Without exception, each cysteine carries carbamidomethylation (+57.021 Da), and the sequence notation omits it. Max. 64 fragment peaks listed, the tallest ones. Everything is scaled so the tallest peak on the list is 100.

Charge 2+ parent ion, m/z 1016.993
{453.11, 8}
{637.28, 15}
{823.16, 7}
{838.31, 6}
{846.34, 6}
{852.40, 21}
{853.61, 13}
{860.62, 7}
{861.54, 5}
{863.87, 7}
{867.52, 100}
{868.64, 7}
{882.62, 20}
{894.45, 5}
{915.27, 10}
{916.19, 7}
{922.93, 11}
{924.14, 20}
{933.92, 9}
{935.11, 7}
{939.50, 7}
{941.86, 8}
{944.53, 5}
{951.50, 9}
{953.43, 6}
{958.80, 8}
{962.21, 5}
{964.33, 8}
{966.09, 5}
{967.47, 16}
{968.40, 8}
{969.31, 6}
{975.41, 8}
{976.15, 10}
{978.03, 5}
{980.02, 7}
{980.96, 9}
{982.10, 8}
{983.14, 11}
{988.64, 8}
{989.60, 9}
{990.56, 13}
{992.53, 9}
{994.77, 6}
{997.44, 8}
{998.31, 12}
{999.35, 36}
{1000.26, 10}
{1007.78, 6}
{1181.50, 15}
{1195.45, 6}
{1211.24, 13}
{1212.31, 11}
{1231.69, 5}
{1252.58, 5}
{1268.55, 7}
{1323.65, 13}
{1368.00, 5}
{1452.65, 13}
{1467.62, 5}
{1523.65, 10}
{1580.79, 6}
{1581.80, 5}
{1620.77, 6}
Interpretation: ADIPLAEQDEVSQALYDR
Match probability: 0.99
Other candidates: nothing close
Modifications: none
Theoretical neutral mass: 2031.9749 Da
Matched intensity: 39%
Precursor neutral mass: 2031.971 Da
Peak identities:
m/z 453.11: y3
m/z 637.28: y5
m/z 838.31: b8
m/z 852.40: y7
m/z 867.52: y15++
m/z 924.14: y16++
m/z 951.50: y8
m/z 953.43: b9
m/z 1181.50: b11
m/z 1195.45: y10
m/z 1268.55: b12
m/z 1323.65: y11
m/z 1452.65: y12
m/z 1467.62: b14
m/z 1523.65: y13
m/z 1580.79: b15
m/z 1581.80: b15 13C

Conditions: Digest: trypsin. Fragmentation = CID. Fragment m/z values are accurate only to about 0.5.